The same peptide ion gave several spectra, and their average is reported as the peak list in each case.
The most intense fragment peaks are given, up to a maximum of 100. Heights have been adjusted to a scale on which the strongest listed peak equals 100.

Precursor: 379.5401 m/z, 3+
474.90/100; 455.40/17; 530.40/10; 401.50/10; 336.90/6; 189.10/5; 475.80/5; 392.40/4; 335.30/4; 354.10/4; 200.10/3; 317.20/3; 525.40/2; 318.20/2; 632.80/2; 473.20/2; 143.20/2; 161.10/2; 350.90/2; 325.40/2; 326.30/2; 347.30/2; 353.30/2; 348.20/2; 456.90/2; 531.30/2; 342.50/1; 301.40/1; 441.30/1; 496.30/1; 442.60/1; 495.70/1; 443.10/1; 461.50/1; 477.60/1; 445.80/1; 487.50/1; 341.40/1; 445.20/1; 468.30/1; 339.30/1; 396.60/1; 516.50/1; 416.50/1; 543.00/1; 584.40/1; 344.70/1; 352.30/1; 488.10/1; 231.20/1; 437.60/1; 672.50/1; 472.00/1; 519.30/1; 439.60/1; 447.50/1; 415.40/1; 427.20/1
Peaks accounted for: 317.20: y3 +VAK | 473.20: y4 +R | 530.40: y5 +G | 336.90: y7^2+ +AA | 401.50: y8^2+ +E | 474.90: y9^2+ +F | 525.40: y10^2+ +T | 189.10: b2 +ST | 200.10: y2-H2O | 455.40: y4-H2O | 392.40: y8-H2O^2+ | 161.10: a2 | 531.30: y5 iso1
Peptide candidates:
  STFEAAGRVAK - 99%
Elemental formula: C49H81N15O16
Calculated monoisotopic mass: 1135.5986 Da
Share of listed intensity explained: 71%
Cleavages seen: 7 of 10
Source protein: 2-isopropylmalate synthase (leu3, O59736)
Residues: 3-13
Organism: Schizosaccharomyces pombe
Residues whose order the peaks leave open: V9-K11

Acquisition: The biological source of the sample is Schizosaccharomyces pombe. MS2 fragmentation method: CID. Fragment tolerance: 0.5 m/z.